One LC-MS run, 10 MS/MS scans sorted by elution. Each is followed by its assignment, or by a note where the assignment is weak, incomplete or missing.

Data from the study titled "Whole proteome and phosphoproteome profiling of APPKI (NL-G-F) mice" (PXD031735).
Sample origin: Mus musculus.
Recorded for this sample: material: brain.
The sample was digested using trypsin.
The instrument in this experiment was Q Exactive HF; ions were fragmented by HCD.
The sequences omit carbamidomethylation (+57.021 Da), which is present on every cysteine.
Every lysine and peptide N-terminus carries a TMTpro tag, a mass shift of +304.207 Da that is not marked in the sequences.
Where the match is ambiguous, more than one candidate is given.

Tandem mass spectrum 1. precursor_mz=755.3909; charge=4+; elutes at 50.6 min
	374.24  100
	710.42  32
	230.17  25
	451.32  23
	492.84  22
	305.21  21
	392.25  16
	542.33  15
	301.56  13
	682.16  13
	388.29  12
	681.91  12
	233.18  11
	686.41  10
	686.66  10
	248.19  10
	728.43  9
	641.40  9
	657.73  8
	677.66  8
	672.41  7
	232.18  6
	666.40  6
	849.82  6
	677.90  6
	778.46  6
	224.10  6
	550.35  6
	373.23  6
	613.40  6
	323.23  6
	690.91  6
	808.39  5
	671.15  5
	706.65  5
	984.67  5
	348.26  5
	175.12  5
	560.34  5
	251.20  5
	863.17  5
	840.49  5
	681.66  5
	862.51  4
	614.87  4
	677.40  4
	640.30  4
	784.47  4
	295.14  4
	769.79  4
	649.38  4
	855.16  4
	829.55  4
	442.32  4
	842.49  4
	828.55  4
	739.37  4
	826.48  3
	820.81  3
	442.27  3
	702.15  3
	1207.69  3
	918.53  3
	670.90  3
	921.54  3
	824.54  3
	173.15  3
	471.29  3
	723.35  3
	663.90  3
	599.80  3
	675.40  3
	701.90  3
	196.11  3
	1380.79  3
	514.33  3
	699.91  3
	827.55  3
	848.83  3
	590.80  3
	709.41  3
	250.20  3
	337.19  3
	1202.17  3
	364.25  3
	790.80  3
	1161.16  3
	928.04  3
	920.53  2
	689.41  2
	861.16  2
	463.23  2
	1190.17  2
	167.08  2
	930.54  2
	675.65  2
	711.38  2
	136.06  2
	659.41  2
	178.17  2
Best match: S[+79.9663]PAVS[+79.9663]PSKTS[+79.9663]EDTKK
Assignment confidence: 50%
Next best: S[+79.9663]PAVSPS[+79.9663]KTS[+79.9663]EDTKK, probability 35%; something unlisted, probability 15%
Positional isomers that this scan does not fully resolve.
Identified fragments, assuming the first: 451.32 = y1 | 442.32 = y2^2 | 984.67 = y3 | 492.84 = y3^2 | 550.35 = y4^2 | 614.87 = y5^2 | 640.30 = b3 | 739.37 = b4 | 649.38 = y6-H3PO4^2 | 699.91 = y7-H3PO4^2 | 471.29 = b2-H3PO4 | 542.33 = b3-H3PO4 | 641.40 = b4-H3PO4 | 808.39 = b5-H3PO4 | 711.38 = a4 | 305.21 = whole tag

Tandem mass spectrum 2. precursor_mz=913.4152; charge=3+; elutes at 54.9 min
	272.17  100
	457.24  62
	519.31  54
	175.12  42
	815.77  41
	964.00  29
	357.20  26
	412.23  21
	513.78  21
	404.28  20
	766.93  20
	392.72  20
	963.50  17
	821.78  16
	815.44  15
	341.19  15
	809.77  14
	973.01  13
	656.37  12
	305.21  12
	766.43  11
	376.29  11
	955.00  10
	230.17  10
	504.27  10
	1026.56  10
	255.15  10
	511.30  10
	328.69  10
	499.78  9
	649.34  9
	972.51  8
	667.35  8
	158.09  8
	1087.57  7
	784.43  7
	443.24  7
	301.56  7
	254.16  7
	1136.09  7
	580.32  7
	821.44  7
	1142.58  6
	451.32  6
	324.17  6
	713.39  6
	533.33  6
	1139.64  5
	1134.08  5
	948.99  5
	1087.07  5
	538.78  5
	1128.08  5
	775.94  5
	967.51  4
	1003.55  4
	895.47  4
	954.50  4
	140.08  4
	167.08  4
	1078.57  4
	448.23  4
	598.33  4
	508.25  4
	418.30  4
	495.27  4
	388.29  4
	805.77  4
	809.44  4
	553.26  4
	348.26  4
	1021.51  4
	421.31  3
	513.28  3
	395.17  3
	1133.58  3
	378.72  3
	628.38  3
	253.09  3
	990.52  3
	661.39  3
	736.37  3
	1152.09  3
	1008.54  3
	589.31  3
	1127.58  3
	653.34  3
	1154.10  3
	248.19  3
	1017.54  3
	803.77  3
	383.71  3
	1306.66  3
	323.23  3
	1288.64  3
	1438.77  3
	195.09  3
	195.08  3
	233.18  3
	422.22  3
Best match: VDHGAEIITQS[+79.9663]PSRS[+79.9663]SVAS[+79.9663]PR
Assignment confidence: 30%
Next best: VDHGAEIITQS[+79.9663]PS[+79.9663]RSSVAS[+79.9663]PR, probability 25%; VDHGAEIIT[+79.9663]QS[+79.9663]PSRSSVAS[+79.9663]PR, probability 20%; VDHGAEIIT[+79.9663]QSPS[+79.9663]RSSVAS[+79.9663]PR, probability 5%; something unlisted, probability 20%
Positional isomers that this scan does not fully resolve.
Identified fragments, assuming the first: 175.12 = y1 | 272.17 = y2 | 404.28 = b1 | 519.31 = b2 | 656.37 = b3 | 328.69 = b3^2 | 713.39 = b4 | 357.20 = b4^2 | 784.43 = b5 | 392.72 = b5^2 | 457.24 = b6^2 | 1026.56 = b7 | 513.78 = b7^2 | 1139.64 = b8 | 158.09 = y1-NH3 | 254.16 = y2-H2O | 255.15 = y2-NH3 | 341.19 = y3-H3PO4 | 412.23 = y4-H3PO4 | 511.30 = y5-H3PO4 | 598.33 = y6-H3PO4 | 553.26 = y10-H3PO4^2 | 383.71 = b5-H2O^2 | 448.23 = b6-H2O^2 | 1008.54 = b7-H2O | 376.29 = a1 | 628.38 = a3 | 195.09 = int(HG) | 253.09 = int(DH) | 395.17 = int(HGAE) | 305.21 = whole tag

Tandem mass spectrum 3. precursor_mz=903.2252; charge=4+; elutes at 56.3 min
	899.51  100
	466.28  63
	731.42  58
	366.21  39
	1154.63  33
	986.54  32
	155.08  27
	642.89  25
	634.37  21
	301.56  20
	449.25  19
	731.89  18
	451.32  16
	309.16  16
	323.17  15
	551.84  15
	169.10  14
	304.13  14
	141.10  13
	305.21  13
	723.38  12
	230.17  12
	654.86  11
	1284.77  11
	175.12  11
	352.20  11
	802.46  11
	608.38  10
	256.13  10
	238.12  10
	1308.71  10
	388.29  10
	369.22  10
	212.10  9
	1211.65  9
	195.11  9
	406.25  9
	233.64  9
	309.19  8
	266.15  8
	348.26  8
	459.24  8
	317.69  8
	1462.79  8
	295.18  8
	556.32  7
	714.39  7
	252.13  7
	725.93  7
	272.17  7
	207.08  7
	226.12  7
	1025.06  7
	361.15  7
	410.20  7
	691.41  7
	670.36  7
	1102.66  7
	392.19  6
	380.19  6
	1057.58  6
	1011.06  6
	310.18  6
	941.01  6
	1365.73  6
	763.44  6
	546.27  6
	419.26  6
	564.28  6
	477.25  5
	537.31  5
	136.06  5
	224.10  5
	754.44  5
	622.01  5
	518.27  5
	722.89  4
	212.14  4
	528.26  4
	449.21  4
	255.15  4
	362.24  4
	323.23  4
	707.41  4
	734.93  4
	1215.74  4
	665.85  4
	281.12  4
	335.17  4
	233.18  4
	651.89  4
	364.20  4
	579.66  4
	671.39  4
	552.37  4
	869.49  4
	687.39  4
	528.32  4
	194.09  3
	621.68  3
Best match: GGHNKIS[+79.9663]PSGPGGSGPAPGPGPASPAPPAPPPR at M+1
Assignment confidence: 98%
Cleavages seen: 22 of 32
Identified fragments: 175.12 = y1 | 272.17 = y2 | 369.22 = y3 | 466.28 = y4 | 233.64 = y4^2 | 537.31 = y5 | 634.37 = y6 | 317.69 = y6^2 | 731.42 = y7 | 366.21 = y7^2 | 802.46 = y8 | 899.51 = y9 | 986.54 = y10 | 1057.58 = y11 | 1154.63 = y12 | 1211.65 = y13 | 1308.71 = y14 | 654.86 = y14^2 | 1365.73 = y15 | 1462.79 = y16 | 731.89 = y16^2 | 362.24 = b1 | 419.26 = b2 | 556.32 = b3 | 670.36 = b4 | 1102.66 = b5 | 551.84 = b5^2 | 1215.74 = b6 | 608.38 = b6^2 | 255.15 = y2-NH3 | 352.20 = y3-NH3 | 449.25 = y4-NH3 | 714.39 = y7-NH3 | 722.89 = y16-H2O^2 | 723.38 = y16-NH3^2 | 1284.77 = b7-H3PO4 | 642.89 = b7-H3PO4^2 | 691.41 = b8-H3PO4^2 | 734.93 = b9-H3PO4^2 | 763.44 = b10-H3PO4^2 | 941.01 = b15-H3PO4^2 | 1025.06 = b17-H3PO4^2 | 528.32 = a3 | 141.10 = int(PA-CO) | 155.08 = int(GP) | 169.10 = int(PA) | 195.11 = int(PP) | 212.10 = int(GPG) | 226.12 = int(GPA) | 238.12 = int(PAS-H2O) | 252.13 = int(PGP) | 256.13 = int(PAS) | 266.15 = int(PAP) | 309.16 = int(PGPG) | 323.17 = int(GPAP) | 410.20 = int(PGPAS) | 477.25 = int(PAPGPG) | 305.21 = whole tag

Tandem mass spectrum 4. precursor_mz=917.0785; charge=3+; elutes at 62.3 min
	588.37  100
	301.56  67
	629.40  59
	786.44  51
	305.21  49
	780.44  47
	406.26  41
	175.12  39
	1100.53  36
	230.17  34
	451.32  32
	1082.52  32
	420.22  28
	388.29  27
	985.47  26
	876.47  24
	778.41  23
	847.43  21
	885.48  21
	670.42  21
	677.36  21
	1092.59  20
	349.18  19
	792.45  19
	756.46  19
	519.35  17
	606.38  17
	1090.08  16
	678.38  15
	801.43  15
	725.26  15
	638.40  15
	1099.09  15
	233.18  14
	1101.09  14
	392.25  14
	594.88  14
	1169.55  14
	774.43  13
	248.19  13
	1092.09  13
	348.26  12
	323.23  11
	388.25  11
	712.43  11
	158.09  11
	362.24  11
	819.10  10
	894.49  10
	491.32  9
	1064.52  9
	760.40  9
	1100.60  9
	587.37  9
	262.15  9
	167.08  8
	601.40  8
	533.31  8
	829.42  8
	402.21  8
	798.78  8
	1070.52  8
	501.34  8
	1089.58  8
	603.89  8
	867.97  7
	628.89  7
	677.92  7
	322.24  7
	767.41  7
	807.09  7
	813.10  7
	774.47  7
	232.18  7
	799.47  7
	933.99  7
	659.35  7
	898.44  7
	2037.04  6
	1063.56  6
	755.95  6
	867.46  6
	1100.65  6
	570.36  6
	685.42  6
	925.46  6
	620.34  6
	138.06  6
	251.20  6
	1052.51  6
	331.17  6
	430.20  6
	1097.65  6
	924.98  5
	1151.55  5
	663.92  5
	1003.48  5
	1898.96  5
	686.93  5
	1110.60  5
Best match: TLSPAKS[+79.9663]PS[+79.9663]S[+79.9663]S[+79.9663]TGSIASSR
Assignment confidence: 85%
Next best: TLSPAKS[+79.9663]PS[+79.9663]S[+79.9663]ST[+79.9663]GSIASSR, probability 5%
Positional isomers that this scan does not fully resolve.
Cleavages seen: 13 of 18
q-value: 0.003
Identified fragments, assuming the first: 175.12 = y1 | 262.15 = y2 | 349.18 = y3 | 420.22 = y4 | 533.31 = y5 | 620.34 = y6 | 677.36 = y7 | 778.41 = y8 | 406.26 = b1 | 519.35 = b2 | 606.38 = b3 | 774.47 = b5 | 603.89 = b6^2 | 158.09 = y1-NH3 | 331.17 = y3-H2O | 402.21 = y4-H2O | 659.35 = y7-H2O | 760.40 = y8-H2O | 847.43 = y9-H3PO4 | 501.34 = b2-H2O | 588.37 = b3-H2O | 685.42 = b4-H2O | 756.46 = b5-H2O | 594.88 = b6-H2O^2 | 638.40 = b7-H3PO4^2 | 678.38 = b7-H2O^2 | 686.93 = b8-H3PO4^2 | 601.40 = int(PAK) | 305.21 = whole tag

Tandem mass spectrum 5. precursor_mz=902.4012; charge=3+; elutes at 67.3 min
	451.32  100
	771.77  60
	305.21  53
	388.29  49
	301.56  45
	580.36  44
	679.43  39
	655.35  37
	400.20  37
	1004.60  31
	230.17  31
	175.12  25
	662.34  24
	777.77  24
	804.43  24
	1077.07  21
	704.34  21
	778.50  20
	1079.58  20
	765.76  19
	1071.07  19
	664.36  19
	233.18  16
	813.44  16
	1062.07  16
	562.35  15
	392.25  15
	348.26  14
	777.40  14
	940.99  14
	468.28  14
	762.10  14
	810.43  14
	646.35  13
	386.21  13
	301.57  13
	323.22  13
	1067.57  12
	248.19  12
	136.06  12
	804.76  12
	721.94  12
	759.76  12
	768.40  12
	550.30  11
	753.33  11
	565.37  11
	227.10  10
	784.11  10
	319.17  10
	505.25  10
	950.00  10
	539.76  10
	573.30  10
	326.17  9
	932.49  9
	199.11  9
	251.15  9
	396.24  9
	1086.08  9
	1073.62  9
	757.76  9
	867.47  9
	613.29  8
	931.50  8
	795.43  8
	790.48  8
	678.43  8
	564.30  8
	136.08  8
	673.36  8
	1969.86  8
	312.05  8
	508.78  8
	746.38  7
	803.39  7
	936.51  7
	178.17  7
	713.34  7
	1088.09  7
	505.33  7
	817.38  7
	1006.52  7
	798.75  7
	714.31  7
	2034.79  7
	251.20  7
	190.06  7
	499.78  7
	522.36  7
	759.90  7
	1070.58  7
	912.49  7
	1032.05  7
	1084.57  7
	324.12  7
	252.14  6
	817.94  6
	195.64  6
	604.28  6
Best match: SSRRS[+79.9663]S[+79.9663]S[+79.9663]ELS[+79.9663]PEVVEK
Assignment confidence: 75%
Next best: SS[+79.9663]RRSS[+79.9663]S[+79.9663]ELS[+79.9663]PEVVEK, probability 5%; something unlisted, probability 20%
Positional isomers that this scan does not fully resolve.
Identified fragments, assuming the first: 451.32 = y1 | 580.36 = y2 | 679.43 = y3 | 778.50 = y4 | 1004.60 = y6 | 392.25 = b1 | 396.24 = b4^2 | 562.35 = y2-H2O | 1073.62 = y7-H3PO4 | 305.21 = whole tag

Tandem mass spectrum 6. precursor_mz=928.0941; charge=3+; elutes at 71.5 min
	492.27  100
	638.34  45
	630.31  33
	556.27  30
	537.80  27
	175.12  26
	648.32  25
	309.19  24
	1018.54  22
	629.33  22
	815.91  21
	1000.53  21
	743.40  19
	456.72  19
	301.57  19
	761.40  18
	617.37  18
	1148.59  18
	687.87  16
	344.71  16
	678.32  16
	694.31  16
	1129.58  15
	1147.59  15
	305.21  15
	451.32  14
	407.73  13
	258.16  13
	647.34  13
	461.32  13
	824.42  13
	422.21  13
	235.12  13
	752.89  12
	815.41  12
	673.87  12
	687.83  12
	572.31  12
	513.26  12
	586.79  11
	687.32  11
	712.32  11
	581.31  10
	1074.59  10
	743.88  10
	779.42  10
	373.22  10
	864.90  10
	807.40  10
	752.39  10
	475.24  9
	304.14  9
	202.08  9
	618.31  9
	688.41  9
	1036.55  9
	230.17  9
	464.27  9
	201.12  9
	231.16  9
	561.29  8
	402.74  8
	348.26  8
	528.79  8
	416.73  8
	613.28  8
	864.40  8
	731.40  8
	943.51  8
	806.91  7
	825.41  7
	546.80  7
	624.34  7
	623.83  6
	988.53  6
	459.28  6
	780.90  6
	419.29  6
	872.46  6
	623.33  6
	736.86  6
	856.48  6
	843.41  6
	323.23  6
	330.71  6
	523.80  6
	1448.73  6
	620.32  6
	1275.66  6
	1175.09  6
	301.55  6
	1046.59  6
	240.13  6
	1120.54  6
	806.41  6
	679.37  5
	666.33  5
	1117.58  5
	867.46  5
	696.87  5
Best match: RSS[+79.9663]AGSLESNVEGSIISS[+79.9663]PHM[+15.9949]R at M+1
Assignment confidence: 65%
Next best: RS[+79.9663]SAGSLESNVEGSIISS[+79.9663]PHM[+15.9949]R at M+1, probability 15%; RSS[+79.9663]AGSLESNVEGSIIS[+79.9663]SPHM[+15.9949]R at M+1, probability 15%
Positional isomers that this scan does not fully resolve.
Identified fragments, assuming the first: 175.12 = y1 | 556.27 = y4 | 461.32 = b1 | 231.16 = b1^2 | 843.41 = b5 | 422.21 = b5^2 | 586.79 = b8^2 | 687.32 = b10^2 | 736.86 = b11^2 | 258.16 = y2-CH4SO | 492.27 = y4-CH4SO | 712.32 = y6-H3PO4 | 617.37 = b3-H3PO4 | 309.19 = b3-H3PO4^2 | 688.41 = b4-H3PO4 | 344.71 = b4-H3PO4^2 | 373.22 = b5-H3PO4^2 | 416.73 = b6-H3PO4^2 | 456.72 = b6-H2O^2 | 513.26 = b7-H2O^2 | 1074.59 = b8-H3PO4 | 537.80 = b8-H3PO4^2 | 581.31 = b9-H3PO4^2 | 1275.66 = b10-H3PO4 | 638.34 = b10-H3PO4^2 | 678.32 = b10-H2O^2 | 687.87 = b11-H3PO4^2 | 752.39 = b12-H3PO4^2 | 780.90 = b13-H3PO4^2 | 824.42 = b14-H3PO4^2 | 864.40 = b14-H2O^2 | 815.41 = a5 | 305.21 = whole tag | 687.83 = b10^2 M+1 | 752.89 = b12-H3PO4^2 M+1 | 864.90 = b14-H2O^2 M+1

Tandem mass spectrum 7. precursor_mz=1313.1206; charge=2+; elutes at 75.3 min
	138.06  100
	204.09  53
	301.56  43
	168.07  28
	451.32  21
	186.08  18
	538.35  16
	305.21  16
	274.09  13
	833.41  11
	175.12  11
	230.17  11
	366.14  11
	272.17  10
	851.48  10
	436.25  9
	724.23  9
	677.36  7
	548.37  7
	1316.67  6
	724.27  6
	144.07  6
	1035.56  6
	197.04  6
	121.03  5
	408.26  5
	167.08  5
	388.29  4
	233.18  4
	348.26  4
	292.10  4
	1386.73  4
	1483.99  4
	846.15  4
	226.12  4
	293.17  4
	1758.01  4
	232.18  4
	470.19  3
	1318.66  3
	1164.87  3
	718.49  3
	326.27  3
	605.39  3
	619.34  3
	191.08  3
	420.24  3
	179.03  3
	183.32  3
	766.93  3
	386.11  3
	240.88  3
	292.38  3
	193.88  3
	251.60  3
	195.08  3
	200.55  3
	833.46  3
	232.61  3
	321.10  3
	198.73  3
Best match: MGPSSS[+79.9663]PIPSPS[+79.9663]PSPTDSK at M+1
Assignment confidence: 30%
Next best: MGPSSS[+79.9663]PIPS[+79.9663]PSPSPTDSK at M+1, probability 25%; MGPSS[+79.9663]SPIPSPS[+79.9663]PSPTDSK at M+1, probability 10%; MGPSS[+79.9663]SPIPS[+79.9663]PSPSPTDSK at M+1, probability 5%; something unlisted, probability 30%
Positional isomers that this scan does not fully resolve.
Identified fragments, assuming the first: 451.32 = y1 | 538.35 = y2 | 851.48 = y5 | 1035.56 = y7 | 436.25 = b1 | 677.36 = b4 | 833.46 = y5-H2O | 833.41 = b6-H3PO4 | 408.26 = a1 | 305.21 = whole tag

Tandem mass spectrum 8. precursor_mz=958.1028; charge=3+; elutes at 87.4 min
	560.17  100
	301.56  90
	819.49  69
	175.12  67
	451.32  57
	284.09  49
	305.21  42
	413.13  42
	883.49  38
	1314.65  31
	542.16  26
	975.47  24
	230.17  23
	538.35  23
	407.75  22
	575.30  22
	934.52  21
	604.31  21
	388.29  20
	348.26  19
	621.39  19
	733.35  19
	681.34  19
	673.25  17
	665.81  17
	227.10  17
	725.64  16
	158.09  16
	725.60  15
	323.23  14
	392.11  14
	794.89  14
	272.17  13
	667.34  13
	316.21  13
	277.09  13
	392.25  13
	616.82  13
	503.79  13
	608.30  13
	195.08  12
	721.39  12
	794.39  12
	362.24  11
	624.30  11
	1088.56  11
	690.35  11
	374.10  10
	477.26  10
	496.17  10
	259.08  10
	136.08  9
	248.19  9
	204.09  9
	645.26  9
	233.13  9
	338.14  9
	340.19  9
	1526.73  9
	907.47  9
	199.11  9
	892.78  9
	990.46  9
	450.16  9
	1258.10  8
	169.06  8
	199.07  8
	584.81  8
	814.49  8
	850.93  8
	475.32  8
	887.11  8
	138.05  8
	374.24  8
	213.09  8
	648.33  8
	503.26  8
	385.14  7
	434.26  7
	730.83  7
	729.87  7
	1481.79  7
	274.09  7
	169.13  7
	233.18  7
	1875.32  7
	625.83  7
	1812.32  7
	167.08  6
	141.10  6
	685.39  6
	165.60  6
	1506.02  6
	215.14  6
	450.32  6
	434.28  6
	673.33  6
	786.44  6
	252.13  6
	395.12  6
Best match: GIRNS[+79.9663]GYDT[+79.9663]EPEIIEETNVDR at M+1
Assignment confidence: 98%
Cleavages seen: 11 of 20
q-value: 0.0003
Identified fragments: 175.12 = y1 | 503.26 = y4 | 252.13 = y4^2 | 604.31 = y5 | 733.35 = y6 | 975.47 = y8 | 1088.56 = y9 | 1314.65 = y11 | 362.24 = b1 | 475.32 = b2 | 316.21 = b3^2 | 624.30 = b8^2 | 158.09 = y1-NH3 | 1526.73 = y13-H3PO4 | 814.49 = b5-H3PO4 | 407.75 = b5-H3PO4^2 | 575.30 = b8-H3PO4^2 | 665.81 = b9-H3PO4^2 | 340.19 = int(PEI) | 136.08 = imm. Y | 305.21 = whole tag

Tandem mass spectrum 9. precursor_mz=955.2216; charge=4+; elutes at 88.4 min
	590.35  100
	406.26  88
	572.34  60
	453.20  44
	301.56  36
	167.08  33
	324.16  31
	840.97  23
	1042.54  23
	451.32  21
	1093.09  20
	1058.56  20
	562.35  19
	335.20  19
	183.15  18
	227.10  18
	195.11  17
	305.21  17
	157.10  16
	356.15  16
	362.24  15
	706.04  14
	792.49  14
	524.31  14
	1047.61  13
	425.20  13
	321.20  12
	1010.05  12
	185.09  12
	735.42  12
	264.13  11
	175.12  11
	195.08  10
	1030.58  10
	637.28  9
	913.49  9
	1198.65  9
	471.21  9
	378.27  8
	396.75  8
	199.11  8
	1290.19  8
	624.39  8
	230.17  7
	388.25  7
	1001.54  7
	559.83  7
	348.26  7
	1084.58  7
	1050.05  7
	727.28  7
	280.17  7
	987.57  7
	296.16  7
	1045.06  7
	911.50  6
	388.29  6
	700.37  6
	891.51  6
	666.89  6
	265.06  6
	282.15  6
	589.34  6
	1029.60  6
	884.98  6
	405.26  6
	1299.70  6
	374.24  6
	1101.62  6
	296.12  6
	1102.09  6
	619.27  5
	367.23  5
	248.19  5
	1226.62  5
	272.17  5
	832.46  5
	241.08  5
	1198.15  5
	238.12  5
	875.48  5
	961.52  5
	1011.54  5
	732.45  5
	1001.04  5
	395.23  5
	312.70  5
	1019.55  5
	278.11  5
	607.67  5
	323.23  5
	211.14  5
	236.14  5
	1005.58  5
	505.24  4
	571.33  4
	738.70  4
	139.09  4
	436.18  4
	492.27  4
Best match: TPSPPEEPSPLPS[+79.9663]PTAS[+79.9663]PNHTLAPASPAPVRPR at M+1
Assignment confidence: 75%
Next best: TPSPPEEPS[+79.9663]PLPSPTAS[+79.9663]PNHTLAPASPAPVRPR at M+1, probability 15%
Positional isomers that this scan does not fully resolve.
Identified fragments, assuming the first: 175.12 = y1 | 272.17 = y2 | 624.39 = y5 | 312.70 = y5^2 | 792.49 = y7 | 396.75 = y7^2 | 1047.61 = y10 | 524.31 = y10^2 | 559.83 = y11^2 | 666.89 = y13^2 | 735.42 = y14^2 | 840.97 = y16^2 | 406.26 = b1 | 590.35 = b3 | 913.49 = b6 | 1042.54 = b7 | 1226.62 = b9 | 1029.60 = y10-H2O | 1030.58 = y10-NH3 | 1101.62 = y11-NH3 | 832.46 = y16-NH3^2 | 875.48 = y17-H3PO4^2 | 961.52 = y19-H3PO4^2 | 1010.05 = y20-H3PO4^2 | 572.34 = b3-H2O | 378.27 = a1 | 562.35 = a3 | 157.10 = int(PS-CO) | 167.08 = int(PS-H2O) | 183.15 = int(PL-CO) | 185.09 = int(PS) | 195.11 = int(PP) | 199.11 = int(PT) | 211.14 = int(PL) | 227.10 = int(PE) | 264.13 = int(PSP-H2O) | 265.06 = int(PS[+79.9663]) | 282.15 = int(PSP) | 324.16 = int(PPE) | 356.15 = int(PEE) | 395.23 = int(PSPL) | 453.20 = int(PPEE) | 637.28 = int(PSPPEE) | 305.21 = whole tag

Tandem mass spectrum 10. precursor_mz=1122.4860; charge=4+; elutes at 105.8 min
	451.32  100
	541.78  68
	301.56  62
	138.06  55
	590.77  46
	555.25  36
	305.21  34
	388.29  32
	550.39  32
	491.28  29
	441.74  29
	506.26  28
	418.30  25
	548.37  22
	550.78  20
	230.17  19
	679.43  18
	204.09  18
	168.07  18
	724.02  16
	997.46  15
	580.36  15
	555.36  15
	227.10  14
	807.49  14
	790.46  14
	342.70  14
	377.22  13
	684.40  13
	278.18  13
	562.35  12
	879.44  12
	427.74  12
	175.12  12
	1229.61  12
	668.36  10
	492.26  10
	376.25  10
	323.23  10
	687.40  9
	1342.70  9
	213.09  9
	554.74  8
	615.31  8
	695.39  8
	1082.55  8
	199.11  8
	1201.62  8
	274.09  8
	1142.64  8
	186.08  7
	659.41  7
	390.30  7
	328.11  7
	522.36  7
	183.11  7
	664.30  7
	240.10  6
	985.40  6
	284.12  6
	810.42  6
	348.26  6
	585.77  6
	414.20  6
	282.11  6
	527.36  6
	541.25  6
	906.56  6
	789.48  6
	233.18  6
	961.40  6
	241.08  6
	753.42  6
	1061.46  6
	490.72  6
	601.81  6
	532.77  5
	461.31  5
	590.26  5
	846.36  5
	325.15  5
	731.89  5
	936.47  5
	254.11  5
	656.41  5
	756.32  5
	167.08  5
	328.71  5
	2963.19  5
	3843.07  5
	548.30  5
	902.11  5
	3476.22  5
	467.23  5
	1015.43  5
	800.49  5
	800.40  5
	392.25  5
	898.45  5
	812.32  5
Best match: LHES[+79.9663]EEAFIPDDS[+79.9663]SQYRT[+79.9663]PS[+79.9663]PGEQQQVQEVK
Assignment confidence: 25%
Next best: LHES[+79.9663]EEAFIPDDSS[+79.9663]QYRT[+79.9663]PS[+79.9663]PGEQQQVQEVK, probability 20%; LHES[+79.9663]EEAFIPDDSSQY[+79.9663]RT[+79.9663]PS[+79.9663]PGEQQQVQEVK, probability 10%; LHES[+79.9663]EEAFIPDDS[+79.9663]S[+79.9663]QYRTPS[+79.9663]PGEQQQVQEVK, probability 10%; something unlisted, probability 35%
Positional isomers that this scan does not fully resolve.
Identified fragments, assuming the first: 451.32 = y1 | 550.39 = y2 | 679.43 = y3 | 807.49 = y4 | 906.56 = y5 | 418.30 = b1 | 555.36 = b2 | 278.18 = b2^2 | 684.40 = b3 | 342.70 = b3^2 | 490.72 = b5^2 | 555.25 = b6^2 | 590.77 = b7^2 | 664.30 = b8^2 | 789.48 = y4-H2O | 790.46 = y4-NH3 | 753.42 = b4-H3PO4 | 377.22 = b4-H3PO4^2 | 441.74 = b5-H3PO4^2 | 506.26 = b6-H3PO4^2 | 1082.55 = b7-H3PO4 | 541.78 = b7-H3PO4^2 | 1229.61 = b8-H3PO4 | 615.31 = b8-H3PO4^2 | 1342.70 = b9-H3PO4 | 390.30 = a1 | 527.36 = a2 | 656.41 = a3 | 213.09 = int(PD) | 284.12 = int(PGE) | 328.11 = int(PDD) | 305.21 = whole tag